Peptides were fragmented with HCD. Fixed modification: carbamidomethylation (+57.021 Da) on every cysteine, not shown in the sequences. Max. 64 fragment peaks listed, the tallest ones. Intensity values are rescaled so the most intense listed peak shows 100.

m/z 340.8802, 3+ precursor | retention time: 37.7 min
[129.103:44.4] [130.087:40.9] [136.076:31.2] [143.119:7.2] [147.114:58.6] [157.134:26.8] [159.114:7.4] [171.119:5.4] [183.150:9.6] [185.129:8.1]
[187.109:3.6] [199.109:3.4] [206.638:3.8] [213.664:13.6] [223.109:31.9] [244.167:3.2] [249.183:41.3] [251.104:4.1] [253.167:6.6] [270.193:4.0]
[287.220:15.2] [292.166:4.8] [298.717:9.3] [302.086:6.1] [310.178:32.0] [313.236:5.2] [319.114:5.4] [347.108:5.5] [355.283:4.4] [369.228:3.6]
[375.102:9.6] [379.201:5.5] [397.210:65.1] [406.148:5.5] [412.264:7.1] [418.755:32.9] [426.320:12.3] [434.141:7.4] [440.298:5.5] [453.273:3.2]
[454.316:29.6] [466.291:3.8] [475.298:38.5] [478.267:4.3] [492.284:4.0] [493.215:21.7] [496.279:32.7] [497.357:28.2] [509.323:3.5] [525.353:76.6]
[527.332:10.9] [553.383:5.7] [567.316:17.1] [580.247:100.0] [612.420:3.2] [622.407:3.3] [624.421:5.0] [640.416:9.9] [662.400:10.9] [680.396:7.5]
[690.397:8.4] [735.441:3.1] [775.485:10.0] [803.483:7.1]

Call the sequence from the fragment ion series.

The precursor ion (m/z 340.8802, charge 3+) has a neutral mass of 1019.619 Da.

For the y series, read from the C-terminus and start from water plus a proton (19.018):
y1 147.114: +128.096 = K
y2 310.178: +163.064 = Y
y3 397.210: +87.032 = S
y4 496.279: +99.069 = V
y5 567.316: +71.037 = A
y6 680.396: +113.080 = L/I
Interval from the last y ion to the full peptide (MH+): 340.23 = a gap (residues unknown)

With a proton (1.007) as the starting point, the b ladder from the N-terminus reads:
b2 185.129: +184.122 = perhaps A + L/I (order unknown)
b4 454.316: +269.187 = perhaps L/I + R (order unknown)
b5 525.353: +71.037 = A
b6 624.421: +99.068 = V
Subtracting water and the last b ion from MH+: 378.19 = a gap (residues unknown)

From b 185.129, y 680.396 and the neutral mass: 156.11 = R

Putting the steps together: {184.122}RLAVSYK. This is not a full sequence. Read L as L or I.

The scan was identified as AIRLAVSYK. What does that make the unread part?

- AI: calculated 184.121, observed 184.122
The whole peptide comes to 1019.613 Da, against 1019.619 measured.

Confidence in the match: 99%
Labelled peaks: 147.114 -> y1; 310.178 -> y2; 397.210 -> y3; 199.109 -> y3++; 496.279 -> y4; 567.316 -> y5; 680.396 -> y6; 418.755 -> y7++; 475.298 -> y8++; 185.129 -> b2; 171.119 -> b3++; 454.316 -> b4; 525.353 -> b5; 624.421 -> b6; 129.103 -> y1-H2O; 130.087 -> y1-NH3; 292.166 -> y2-H2O; 379.201 -> y3-H2O; 478.267 -> y4-H2O; 466.291 -> y8-H2O++; 157.134 -> a2; 313.236 -> a3; 426.320 -> a4; 497.357 -> a5; 159.114 -> int VS-CO; 187.109 -> int VS; 223.109 -> int SY-CO; 251.104 -> int SY; 270.193 -> int IR; 440.298 -> int RLAV; 136.076 -> imm. Y